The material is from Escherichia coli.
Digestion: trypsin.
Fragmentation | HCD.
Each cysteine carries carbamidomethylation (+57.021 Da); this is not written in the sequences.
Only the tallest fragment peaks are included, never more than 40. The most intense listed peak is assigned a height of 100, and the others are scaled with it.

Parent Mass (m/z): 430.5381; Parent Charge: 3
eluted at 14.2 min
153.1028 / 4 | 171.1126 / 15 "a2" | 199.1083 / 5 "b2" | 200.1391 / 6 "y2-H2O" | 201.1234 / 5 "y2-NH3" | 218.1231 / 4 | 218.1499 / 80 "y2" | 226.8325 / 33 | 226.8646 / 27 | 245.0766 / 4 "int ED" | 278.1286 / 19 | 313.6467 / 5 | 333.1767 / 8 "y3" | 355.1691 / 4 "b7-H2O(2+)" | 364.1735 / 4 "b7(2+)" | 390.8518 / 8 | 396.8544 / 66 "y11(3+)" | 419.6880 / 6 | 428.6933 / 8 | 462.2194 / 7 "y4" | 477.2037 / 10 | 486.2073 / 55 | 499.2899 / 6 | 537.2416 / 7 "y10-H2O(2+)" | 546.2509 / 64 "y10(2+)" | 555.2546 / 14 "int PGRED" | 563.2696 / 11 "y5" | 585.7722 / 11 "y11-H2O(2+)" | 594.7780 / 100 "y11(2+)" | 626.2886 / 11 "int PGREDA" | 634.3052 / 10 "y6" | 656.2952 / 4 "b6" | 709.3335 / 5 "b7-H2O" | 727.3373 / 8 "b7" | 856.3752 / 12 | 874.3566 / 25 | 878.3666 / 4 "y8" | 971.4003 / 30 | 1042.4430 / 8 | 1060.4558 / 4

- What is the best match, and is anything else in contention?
  TPGREDATEDAK
Match confidence: near certain, 99%
Also possible: -